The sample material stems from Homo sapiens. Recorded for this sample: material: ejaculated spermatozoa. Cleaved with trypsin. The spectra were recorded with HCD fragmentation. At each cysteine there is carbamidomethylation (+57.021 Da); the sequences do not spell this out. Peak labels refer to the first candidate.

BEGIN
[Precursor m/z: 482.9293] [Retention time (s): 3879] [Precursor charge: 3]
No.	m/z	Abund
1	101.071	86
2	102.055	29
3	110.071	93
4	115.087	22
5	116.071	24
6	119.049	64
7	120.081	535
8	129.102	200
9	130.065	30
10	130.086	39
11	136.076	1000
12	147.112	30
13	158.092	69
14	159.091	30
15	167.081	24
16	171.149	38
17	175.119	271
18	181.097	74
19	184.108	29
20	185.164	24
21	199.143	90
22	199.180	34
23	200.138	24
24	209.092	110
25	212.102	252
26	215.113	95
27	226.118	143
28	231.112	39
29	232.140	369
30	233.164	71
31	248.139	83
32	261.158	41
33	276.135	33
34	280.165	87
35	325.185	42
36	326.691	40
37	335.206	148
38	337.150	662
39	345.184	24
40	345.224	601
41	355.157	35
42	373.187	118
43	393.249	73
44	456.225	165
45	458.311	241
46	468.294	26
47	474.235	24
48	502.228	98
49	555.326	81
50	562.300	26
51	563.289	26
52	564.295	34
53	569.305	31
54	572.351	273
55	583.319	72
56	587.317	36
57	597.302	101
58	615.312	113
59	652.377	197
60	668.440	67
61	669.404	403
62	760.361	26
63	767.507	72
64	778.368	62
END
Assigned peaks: 175.119 is y1, 232.140 is y2, 345.224 is y3, 458.311 is y4, 572.351 is y5, 669.404 is y6, 335.206 is y6²⁺, 355.157 is b3, 502.228 is b4, 615.312 is b5, 778.368 is b6, 158.092 is y1-NH3, 215.113 is y2-NH3, 555.326 is y5-NH3, 652.377 is y6-NH3, 326.691 is y6-NH3²⁺, 209.092 is b2-H2O, 337.150 is b3-H2O, 597.302 is b5-H2O, 760.361 is b6-H2O, 102.055 is a1, 474.235 is a4, 587.317 is a5, 184.108 is int. PN-CO, 212.102 is int. PN, 226.118 is int. PQ, 233.164 is int. FI-CO, 248.139 is int. QF-CO, 261.158 is int. FI, 276.135 is int. QF, 325.185 is int. PNI, 373.187 is int. PQF, 101.071 is imm Q, 120.081 is imm F, 136.076 is imm Y
Assignment: EPQFIYPNIIGR
Match probability: 0.99
Molecular formula: C68H103N17O18
Theoretical neutral mass: 1445.7667 Da
Matched intensity: 80%
Protein: Actin-related protein T3 (ACTRT3, Q9BYD9)
Location: 26-37
Organism: Homo sapiens
Order not fixed by the main ion series: E1-Q3